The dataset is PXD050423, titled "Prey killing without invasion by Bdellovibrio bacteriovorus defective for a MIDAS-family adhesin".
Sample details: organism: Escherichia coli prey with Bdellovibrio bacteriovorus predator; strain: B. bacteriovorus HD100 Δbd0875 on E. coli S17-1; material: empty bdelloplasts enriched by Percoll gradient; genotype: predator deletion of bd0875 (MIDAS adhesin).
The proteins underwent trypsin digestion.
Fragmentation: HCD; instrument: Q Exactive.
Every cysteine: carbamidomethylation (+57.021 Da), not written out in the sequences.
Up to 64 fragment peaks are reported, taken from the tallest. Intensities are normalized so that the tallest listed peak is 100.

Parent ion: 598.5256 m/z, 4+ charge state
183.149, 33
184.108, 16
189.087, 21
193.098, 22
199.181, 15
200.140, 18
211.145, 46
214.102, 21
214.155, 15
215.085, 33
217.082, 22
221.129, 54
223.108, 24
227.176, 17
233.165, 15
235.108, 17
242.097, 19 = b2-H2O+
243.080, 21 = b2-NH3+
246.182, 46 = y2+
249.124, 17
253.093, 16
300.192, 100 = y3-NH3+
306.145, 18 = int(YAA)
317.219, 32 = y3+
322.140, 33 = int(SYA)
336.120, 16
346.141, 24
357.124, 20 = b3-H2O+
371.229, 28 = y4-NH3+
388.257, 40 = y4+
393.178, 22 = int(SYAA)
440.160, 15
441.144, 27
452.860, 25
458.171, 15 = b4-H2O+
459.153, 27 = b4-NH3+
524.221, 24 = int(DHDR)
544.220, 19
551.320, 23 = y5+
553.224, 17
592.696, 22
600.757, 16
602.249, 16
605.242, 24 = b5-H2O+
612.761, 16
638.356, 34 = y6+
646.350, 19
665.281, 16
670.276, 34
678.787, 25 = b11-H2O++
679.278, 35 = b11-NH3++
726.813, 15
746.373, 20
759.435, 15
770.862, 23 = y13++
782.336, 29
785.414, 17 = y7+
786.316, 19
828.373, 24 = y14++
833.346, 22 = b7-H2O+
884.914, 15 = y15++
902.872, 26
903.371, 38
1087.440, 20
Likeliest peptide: QMDTFIDHDRDMTFSYAAVK
Match confidence: 90%
Modifications: none
Elemental formula: C104H155N27O34S2
Mass error: +2.6 ppm
Bond coverage: 9 of 19
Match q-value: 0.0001
Observed mass: 2390.073 Da